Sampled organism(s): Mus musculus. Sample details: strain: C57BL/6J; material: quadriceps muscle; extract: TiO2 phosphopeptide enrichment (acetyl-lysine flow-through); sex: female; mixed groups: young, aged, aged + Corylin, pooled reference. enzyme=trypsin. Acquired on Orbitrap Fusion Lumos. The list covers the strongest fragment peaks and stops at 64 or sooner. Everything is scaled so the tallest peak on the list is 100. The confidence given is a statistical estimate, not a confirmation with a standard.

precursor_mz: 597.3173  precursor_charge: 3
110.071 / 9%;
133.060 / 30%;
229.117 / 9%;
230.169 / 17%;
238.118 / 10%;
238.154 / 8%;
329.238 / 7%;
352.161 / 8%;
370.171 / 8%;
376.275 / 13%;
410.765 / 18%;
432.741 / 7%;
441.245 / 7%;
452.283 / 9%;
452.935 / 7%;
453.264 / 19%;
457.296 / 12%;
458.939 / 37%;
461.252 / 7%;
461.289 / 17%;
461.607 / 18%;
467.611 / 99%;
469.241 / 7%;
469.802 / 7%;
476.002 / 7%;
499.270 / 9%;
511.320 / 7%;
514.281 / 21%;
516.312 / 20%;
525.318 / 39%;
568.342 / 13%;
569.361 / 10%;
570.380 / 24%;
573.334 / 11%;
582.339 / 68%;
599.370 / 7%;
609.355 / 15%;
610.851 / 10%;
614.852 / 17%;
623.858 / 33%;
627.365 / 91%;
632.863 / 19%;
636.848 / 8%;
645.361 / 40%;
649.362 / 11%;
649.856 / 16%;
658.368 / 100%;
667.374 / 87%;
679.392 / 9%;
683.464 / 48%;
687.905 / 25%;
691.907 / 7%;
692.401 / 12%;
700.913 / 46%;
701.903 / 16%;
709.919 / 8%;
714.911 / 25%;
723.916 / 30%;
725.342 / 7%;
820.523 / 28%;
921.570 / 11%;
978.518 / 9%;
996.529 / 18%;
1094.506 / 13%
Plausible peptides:
1) (tmt)-VQLLHTQNTS(ph)LIN [moderate]
2) (tmt)-VQLLHTQNT(ph)SLIN [very weak]
These differ only in where the modification sits.
Ion assignments, assuming the first:
* 110.07 = immonium H
* 133.06 = y1
* 229.12 = y2-NH3
* 230.17 = intact tag
* 329.24 = b1
* 410.77 = b5++
* 452.28 = b6-H2O++
* 457.30 = b2
* 461.29 = b6++
* 516.31 = b7-H2O++
* 525.32 = b7++
* 570.38 = b3
* 573.33 = b8-H2O++
* 582.34 = b8++
* 623.86 = b9-H2O++
* 632.86 = b9++
* 667.37 = b10-H3PO4++
* 683.46 = b4
* 723.92 = b11-H3PO4++
* 820.52 = b5
* 921.57 = b6